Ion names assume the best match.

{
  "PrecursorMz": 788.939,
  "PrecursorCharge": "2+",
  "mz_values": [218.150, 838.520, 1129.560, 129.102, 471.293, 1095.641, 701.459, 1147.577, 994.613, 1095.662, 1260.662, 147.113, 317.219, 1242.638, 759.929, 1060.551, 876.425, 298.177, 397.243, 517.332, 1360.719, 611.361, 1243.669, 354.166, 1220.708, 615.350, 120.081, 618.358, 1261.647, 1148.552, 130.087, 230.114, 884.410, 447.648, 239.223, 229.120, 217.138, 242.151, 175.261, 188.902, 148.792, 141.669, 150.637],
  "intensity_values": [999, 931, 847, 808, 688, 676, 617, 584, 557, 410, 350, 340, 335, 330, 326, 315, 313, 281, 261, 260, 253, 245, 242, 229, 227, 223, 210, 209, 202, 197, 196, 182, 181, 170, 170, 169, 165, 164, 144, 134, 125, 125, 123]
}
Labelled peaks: y1-18 129.102, y1-17 130.087, y1 147.113, y2 218.150, QT internal 230.114, LQ internal 242.151, y3 317.219, b3 354.166, y5 517.332, y7 701.459, y8 838.520, b8 876.425, y10 994.613, b10 1060.551, y11 1095.662, b11-18 1129.560, b11 1147.577, b12-18 1242.638, b12 1260.662
Proposed sequence: [Glu->pyro-Glu]-EELQTGVHALSIVAK (prob. 0.70)

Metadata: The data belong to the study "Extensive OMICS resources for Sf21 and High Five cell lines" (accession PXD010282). The study's record names Spodoptera frugiperda and Trichoplusia ni. Proteogenomic resource study building genome assemblies and gene predictions for the insect cell lines Sf21 (Spodoptera frugiperda) and High Five (Trichoplusia ni). Deep proteomes of each cell line were acquired to validate predicted genes; there is no experimental treatment. Experimental condition: strain: High Five; material: cells; extract: tryptic peptides, high pH reversed-phase prefractionated; method: MaxQuant Andromeda peak list, HCD FTMS. The peptides come from proteins digested with trypsin. Note that fragments of known charge are reported as if singly charged.